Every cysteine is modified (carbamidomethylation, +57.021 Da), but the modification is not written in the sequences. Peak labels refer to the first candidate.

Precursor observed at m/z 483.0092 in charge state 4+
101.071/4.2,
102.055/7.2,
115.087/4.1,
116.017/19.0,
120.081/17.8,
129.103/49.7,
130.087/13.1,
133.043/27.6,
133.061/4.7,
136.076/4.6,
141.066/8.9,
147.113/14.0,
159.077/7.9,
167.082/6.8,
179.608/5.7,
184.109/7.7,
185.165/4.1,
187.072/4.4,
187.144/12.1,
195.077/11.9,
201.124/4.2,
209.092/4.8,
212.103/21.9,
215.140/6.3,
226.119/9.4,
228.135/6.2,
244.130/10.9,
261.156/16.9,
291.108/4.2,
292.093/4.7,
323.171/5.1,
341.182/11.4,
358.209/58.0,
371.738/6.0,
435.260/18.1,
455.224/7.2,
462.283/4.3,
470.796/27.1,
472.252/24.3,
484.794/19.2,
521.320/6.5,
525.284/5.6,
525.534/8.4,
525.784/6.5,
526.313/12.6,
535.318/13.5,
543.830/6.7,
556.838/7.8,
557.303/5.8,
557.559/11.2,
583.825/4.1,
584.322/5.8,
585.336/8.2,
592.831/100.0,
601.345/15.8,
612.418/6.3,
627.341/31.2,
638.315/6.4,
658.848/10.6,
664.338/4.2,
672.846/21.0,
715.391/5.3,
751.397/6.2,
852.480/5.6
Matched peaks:
| m/z | ion |
|---|---|
| 147.11 | y1 +K |
| 261.16 | y2 +N |
| 358.21 | y3 +P |
| 179.61 | y3^2 |
| 472.25 | y4 +N |
| 585.34 | y5 +L |
| 435.26 | b8^2 |
| 484.79 | b9^2 +V |
| 535.32 | b10^2 +T |
| 592.83 | b11^2 +D |
| 672.85 | b12^2 +C |
| 129.10 | y1-H2O |
| 130.09 | y1-NH3 |
| 244.13 | y2-NH3 |
| 341.18 | y3-NH3 |
| 455.22 | y4-NH3 |
| 852.48 | b8-NH3 |
| 526.31 | b10-H2O^2 |
| 583.83 | b11-H2O^2 |
| 584.32 | b11-NH3^2 |
| 664.34 | b12-NH3^2 |
| 184.11 | int(NP-CO) |
| 201.12 | int(VT) |
| 212.10 | int(NP) |
| 228.14 | int(LN) |
| 120.08 | imm(F) |
| 133.04 | imm(C(cam)) |
Suggested sequence: FPRARALGVTDCLNPNK
Conf.: 0.99
Mods: only the fixed ones | Chemical formula: C83H137N27O24S | Calculated mass: 1928.0050 Da | Matched intensity: 62% | Backbone bonds with an ion: 9 of 16 | Observed mass: 1928.008 Da

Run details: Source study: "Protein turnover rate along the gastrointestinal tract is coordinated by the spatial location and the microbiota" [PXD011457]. Source species: Mus musculus. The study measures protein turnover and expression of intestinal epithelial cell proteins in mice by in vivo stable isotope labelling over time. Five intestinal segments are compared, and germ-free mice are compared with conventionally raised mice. Sample conditions: fraction: SAX fraction pH 11. Digestion protease: trypsin. Fragmentation technique: HCD.